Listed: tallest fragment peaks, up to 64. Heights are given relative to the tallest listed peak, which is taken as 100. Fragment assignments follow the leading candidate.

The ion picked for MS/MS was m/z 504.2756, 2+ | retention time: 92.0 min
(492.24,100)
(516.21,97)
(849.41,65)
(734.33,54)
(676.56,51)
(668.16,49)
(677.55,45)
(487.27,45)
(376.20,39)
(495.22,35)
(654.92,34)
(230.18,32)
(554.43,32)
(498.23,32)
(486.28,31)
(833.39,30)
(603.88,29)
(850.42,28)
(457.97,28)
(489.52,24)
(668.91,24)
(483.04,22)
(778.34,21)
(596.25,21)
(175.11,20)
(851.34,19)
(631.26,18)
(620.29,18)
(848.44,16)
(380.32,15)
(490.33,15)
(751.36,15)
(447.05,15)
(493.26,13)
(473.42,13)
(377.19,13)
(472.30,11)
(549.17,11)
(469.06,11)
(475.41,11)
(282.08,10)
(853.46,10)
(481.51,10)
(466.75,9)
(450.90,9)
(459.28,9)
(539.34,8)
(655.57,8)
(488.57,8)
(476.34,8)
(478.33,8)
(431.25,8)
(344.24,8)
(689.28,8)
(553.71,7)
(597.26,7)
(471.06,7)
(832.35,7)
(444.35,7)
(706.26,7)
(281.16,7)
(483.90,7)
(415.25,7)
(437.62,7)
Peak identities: 175.11 -> y1; 230.18 -> y4^2+; 377.19 -> b1; 459.28 -> y4; 492.24 -> b2; 493.26 -> b2 13C; 495.22 -> p-H2O^2+; 516.21 -> y5; 549.17 -> b3; 620.29 -> b4; 631.26 -> y6; 706.26 -> a5; 734.33 -> b5; 833.39 -> b6
Putative peptide: [TMT6plex]-FDGANVR
Confidence: confident, 99%
Not ruled out: none
Mods: a TMT 6/10/11-plex tag on the N-terminus
Molecular formula: C41[13C]4H71N12[15N]O13
Calculated monoisotopic mass: 1006.5399 Da
Precursor mass error: -3.2 ppm
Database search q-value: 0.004
Observed mass: 1006.537 Da
Residues the ladder does not order: none

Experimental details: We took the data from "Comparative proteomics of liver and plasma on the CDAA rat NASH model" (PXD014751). Derived from Rattus norvegicus. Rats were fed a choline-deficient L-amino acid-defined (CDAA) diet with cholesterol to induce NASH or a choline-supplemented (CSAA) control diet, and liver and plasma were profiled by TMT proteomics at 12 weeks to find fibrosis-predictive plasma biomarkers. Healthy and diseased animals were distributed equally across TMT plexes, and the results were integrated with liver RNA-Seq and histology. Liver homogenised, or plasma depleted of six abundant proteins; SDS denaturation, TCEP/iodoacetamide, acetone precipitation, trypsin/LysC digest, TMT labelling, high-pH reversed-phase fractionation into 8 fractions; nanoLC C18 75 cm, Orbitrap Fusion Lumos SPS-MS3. Conditions of this sample: strain: Han Wistar (RjHan:WI); time: 12 weeks on diet; diet: CDAA and CSAA animals mixed in one TMT plex. The peptides result from digestion with trypsin. Instrument: Orbitrap Fusion Lumos, CID. The fragment scans are low resolution (about ±0.5 m/z).